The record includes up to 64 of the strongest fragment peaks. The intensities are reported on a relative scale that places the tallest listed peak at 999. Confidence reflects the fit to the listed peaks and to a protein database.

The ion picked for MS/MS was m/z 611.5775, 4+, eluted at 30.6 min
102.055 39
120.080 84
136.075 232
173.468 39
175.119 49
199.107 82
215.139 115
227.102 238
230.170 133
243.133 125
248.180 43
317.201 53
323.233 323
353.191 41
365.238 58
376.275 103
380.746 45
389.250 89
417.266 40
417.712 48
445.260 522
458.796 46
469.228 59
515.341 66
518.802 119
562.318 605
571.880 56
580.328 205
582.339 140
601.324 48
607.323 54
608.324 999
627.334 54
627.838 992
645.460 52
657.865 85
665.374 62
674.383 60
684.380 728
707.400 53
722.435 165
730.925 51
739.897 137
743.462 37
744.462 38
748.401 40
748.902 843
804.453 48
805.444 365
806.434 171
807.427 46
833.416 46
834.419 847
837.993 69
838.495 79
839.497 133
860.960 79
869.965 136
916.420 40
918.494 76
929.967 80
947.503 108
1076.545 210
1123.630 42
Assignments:
| m/z | ion |
|---|---|
| 376.275 | y1 +K[TMT6plex] |
| 645.460 | y3 +LR |
| 323.233 | y3²⁺ |
| 380.746 | y4²⁺ +D |
| 518.802 | y6²⁺ +FE |
| 1123.630 | y7 +S |
| 562.318 | y7²⁺ |
| 627.838 | y8²⁺ +M |
| 684.380 | y9²⁺ +I |
| 748.902 | y10²⁺ +E |
| 805.444 | y11²⁺ +I |
| 869.965 | y12²⁺ +E |
| 918.494 | y13²⁺ +P |
| 317.201 | b1 +[TMT6plex]-S |
| 445.260 | b2 +Q |
| 608.324 | b3 +Y |
| 834.419 | b5 +PE |
| 947.503 | b6 +I |
| 1076.545 | b7 +E |
| 743.462 | y4-NH3 |
| 739.897 | y10-H2O²⁺ |
| 860.960 | y12-H2O²⁺ |
| 417.266 | a2 |
| 580.328 | a3 |
| 607.323 | prec-NH3⁴⁺ |
| 199.107 | internal-PE-CO |
| 215.139 | internal-EI-CO |
| 227.102 | internal-PE |
| 243.133 | internal-EI |
| 469.228 | internal-PEIE |
| 102.055 | imm(E) |
| 120.080 | imm(F) |
| 136.075 | imm(Y) |
| 230.170 | tag ion |
Leading candidate: [TMT6plex]-SQYPEIEIMSFEDLRK[TMT6plex] (confident)
Mods: a TMT 6/10/11-plex tag on the N-terminus and a TMT 6/10/11-plex tag on K16 | Molecular formula: C104[13C]8H177N23[15N]2O33S | Explained intensity: 81% | Neutral mass: 2442.281 Da

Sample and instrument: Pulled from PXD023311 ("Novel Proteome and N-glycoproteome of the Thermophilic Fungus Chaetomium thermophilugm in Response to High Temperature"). The sample was obtained from Thermochaetoides thermophila. Recorded for this sample: strain: CGMCC 3.17990; material: mycelium; medium: CCM medium; time: 3 days growth; temperature: 30, 50 and 55 °C mixed in one TMT set; fraction: 1. Enzyme used for proteolysis: trypsin. The mass spectrometer used was Q Exactive Plus, with HCD as the fragmentation method.